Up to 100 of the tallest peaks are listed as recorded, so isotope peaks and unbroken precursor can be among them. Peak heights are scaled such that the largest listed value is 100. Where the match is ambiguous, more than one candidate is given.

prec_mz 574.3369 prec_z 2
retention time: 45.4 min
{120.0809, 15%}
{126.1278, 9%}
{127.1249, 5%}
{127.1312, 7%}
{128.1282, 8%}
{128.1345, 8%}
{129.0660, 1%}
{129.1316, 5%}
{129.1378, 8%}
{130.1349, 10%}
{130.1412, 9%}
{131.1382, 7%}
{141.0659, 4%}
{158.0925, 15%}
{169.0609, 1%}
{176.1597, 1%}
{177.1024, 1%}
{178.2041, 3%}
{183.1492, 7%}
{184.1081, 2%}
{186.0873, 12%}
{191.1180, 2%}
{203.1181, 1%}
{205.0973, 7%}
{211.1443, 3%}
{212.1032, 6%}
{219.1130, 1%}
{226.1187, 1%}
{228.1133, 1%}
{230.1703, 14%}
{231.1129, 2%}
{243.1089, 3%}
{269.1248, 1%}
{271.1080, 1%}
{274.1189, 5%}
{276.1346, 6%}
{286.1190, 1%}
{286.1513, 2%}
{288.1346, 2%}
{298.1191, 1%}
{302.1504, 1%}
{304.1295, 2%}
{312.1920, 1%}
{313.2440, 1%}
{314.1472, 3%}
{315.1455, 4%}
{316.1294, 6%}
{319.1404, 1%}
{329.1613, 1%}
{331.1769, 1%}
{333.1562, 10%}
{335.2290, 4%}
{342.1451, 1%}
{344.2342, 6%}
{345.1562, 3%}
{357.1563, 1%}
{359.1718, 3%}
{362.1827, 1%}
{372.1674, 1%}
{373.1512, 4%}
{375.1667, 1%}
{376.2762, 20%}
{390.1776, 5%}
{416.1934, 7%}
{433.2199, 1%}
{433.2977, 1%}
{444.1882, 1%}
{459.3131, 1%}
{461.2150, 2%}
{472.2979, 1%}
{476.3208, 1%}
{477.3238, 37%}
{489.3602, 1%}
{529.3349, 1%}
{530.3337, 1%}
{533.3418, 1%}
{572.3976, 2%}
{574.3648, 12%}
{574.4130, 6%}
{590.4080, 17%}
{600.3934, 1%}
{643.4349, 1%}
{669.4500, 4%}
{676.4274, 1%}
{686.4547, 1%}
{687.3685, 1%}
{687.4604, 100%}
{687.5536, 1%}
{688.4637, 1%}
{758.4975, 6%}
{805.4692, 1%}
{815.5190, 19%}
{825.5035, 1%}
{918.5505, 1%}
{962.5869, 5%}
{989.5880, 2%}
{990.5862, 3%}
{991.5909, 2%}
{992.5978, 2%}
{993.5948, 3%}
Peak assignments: y(1) +K[+229.1629] = 376.2762, y(2) +T = 477.3238, y(3) +L = 590.4080, y(4) +P = 687.4604, y(4) 2+ = 344.2342, y(5) +A = 758.4975, y(6) +G = 815.5190, y(7) +F = 962.5869, b(2) +NA = 186.0873, b(3) +F = 333.1562, b(4) +G = 390.1776, b(5) +A = 461.2150, y(2)-H2O = 459.3131, y(3)-H2O = 572.3976, y(4)-H2O = 669.4500, y(4)-H2O 2+ = 335.2290, b(2)-NH3 = 169.0609, b(3)-H2O = 315.1455, b(3)-NH3 = 316.1294, b(4)-H2O = 372.1674, b(4)-NH3 = 373.1512, b(5)-NH3 = 444.1882, a(2) = 158.0925, a(4) = 362.1827, a(5) = 433.2199, int GA = 129.0660, int FG-CO = 177.1024, int PL-CO = 183.1492, int AF-CO = 191.1180, int FG = 205.0973, int PL = 211.1443, int AF = 219.1130, int GAP = 226.1187, int AFG = 276.1346, int PLT = 312.1920, imm F = 120.0809, cleaved tag = 230.1703, reporter ion = 126.1278, reporter ion = 127.1249, reporter ion = 127.1312, reporter ion = 128.1282, reporter ion = 128.1345, reporter ion = 129.1316, reporter ion = 129.1378, reporter ion = 130.1349, reporter ion = 130.1412, reporter ion = 131.1382, y(4) isotope = 688.4637
Suggested sequence: NAFGAPLTK[+229.1629] (prob. 99%)
Formula: C50[13C]4H87N12[15N]O14 | Theoretical neutral mass: 1146.6600 Da | Precursor error: -0.7 ppm | Cleavages seen: 7 of 8 | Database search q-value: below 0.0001 | Protein: Short-chain specific acyl-CoA dehydrogenase, mitochondrial (Acads, Q07417) | Observed mass: 1146.659 Da

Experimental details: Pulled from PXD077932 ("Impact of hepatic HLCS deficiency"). The sample was taken from Mus musculus. Sample conditions: run type: fraction series; material: liver; genotype: Hlcs floxed; time: 24 h fasted; tmt mix: eGFP-injected control and iCre-injected Hlcs liver knockout; fraction: 13. Protease: trypsin. Measured on Orbitrap Fusion Lumos (HCD).